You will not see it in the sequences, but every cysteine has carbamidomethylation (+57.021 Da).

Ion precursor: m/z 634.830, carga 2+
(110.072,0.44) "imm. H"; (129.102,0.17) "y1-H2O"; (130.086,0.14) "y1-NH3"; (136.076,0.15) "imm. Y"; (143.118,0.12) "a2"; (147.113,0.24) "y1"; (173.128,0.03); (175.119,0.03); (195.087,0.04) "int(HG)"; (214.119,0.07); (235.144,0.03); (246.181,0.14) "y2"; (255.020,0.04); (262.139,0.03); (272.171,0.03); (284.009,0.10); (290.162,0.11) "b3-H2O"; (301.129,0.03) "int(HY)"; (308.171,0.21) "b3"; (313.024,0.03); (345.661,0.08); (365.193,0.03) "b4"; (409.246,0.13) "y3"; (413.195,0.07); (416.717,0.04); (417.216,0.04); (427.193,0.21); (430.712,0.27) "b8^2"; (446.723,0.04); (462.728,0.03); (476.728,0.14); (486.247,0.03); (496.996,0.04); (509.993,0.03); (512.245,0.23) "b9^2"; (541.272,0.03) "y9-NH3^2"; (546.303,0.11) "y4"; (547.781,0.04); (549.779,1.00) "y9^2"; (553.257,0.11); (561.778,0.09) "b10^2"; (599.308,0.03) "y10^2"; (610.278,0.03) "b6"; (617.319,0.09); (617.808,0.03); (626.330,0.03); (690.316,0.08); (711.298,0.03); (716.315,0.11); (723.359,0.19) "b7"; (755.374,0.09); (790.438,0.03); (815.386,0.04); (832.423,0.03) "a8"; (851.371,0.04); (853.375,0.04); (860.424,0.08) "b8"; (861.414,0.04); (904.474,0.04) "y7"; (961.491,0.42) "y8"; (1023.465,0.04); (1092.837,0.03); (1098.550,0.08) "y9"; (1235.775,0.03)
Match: AVHGNMLHYVK (confidence 0.99)
Modified residues: none; Elemental formula: C57H89N17O14S; Monoisotopic mass: 1267.6496 Da; Matched intensity: 69%; Bonds covered: 9 of 10; Protein's organism: Homo sapiens

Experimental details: The biological source of the sample is Homo sapiens. Peptides were fragmented with HCD.